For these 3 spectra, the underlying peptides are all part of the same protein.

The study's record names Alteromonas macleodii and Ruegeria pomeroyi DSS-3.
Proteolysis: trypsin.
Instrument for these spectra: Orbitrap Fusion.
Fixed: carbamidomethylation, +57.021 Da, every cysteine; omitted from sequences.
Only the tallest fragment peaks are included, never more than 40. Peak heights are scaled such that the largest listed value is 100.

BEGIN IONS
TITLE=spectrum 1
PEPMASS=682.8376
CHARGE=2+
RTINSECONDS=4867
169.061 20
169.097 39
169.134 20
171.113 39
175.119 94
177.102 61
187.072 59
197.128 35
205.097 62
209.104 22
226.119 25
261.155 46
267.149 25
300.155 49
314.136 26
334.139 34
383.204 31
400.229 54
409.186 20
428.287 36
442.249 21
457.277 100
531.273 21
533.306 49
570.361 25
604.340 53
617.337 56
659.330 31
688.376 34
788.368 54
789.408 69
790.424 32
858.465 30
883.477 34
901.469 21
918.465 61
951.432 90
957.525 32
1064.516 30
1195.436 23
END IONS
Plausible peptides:
1) GFEIETAGSVAAGR - 90%
Fragment annotation: 175.119 = y1, 177.102 = a2, 205.097 = b2, 334.139 = b3, 617.337 = y7, 688.376 = y8, 918.465 = y10
Further peaks fit a co-eluting peptide: EGLLYEQMPQR, charge 2, m/z 682.34; its peaks: 187.072 = b2, 300.155 = b3, 400.229 = y3, 531.273 = y4, 659.330 = y5, 788.368 = y6, 951.432 = y7, 1064.516 = y8

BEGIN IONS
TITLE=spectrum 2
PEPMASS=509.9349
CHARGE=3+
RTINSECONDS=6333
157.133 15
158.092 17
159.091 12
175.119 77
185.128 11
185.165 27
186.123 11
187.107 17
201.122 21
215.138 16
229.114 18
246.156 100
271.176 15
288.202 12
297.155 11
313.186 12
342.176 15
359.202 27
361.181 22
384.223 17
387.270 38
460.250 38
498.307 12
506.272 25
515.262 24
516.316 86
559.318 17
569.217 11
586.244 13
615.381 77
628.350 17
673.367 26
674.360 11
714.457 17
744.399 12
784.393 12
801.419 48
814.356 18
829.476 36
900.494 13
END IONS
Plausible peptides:
1) LEDGNGLDVVEVLR - 90%
Fragment annotation: 158.092 = y1-NH3, 175.119 = y1, 215.138 = a2, 271.176 = y2-NH3, 288.202 = y2, 342.176 = internal-GNGL, 387.270 = y3, 498.307 = y4-H2O, 516.316 = y4, 569.217 = b6-NH3, 586.244 = b6, 615.381 = y5, 814.356 = b8, 829.476 = y7
Further peaks fit a co-eluting peptide: MAGALALVGANVVDAR, charge 3, m/z 509.95; its peaks: 246.156 = y2, 361.181 = y3, 460.250 = y4, 515.262 = b6, 559.318 = y5, 628.350 = b7, 744.399 = y7, 801.419 = y8

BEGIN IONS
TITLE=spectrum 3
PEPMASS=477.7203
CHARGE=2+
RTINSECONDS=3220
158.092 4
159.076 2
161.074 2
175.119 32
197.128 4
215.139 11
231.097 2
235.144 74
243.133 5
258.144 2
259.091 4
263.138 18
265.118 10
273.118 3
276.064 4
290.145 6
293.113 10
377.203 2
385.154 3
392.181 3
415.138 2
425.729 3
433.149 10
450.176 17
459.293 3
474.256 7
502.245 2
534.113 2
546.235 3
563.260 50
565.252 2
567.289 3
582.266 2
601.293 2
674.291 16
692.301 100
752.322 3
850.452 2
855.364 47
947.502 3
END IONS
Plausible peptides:
1) VYELCDR - 99%
Fragment annotation: 158.092 = y1-NH3, 175.119 = y1, 215.139 = internal-EL-CO, 235.144 = a2, 243.133 = internal-EL, 263.138 = b2, 265.118 = internal-YE-CO, 273.118 = y2-NH3, 276.064 = internal-CD, 290.145 = y2, 293.113 = internal-YE, 392.181 = b3, 433.149 = y3-NH3, 450.176 = y3, 546.235 = y4-NH3, 563.260 = y4, 674.291 = y5-H2O, 692.301 = y5, 855.364 = y6

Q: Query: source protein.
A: Photosynthetic apparatus regulatory protein RegA (regA, A0A5C6, Ruegeria pomeroyi).

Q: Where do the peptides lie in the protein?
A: GFEIETAGSVAAGR (36-49), LEDGNGLDVVEVLR (66-79), VYELCDR (152-158).

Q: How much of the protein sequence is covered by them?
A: Covered: 35 of 184 residues = 19%.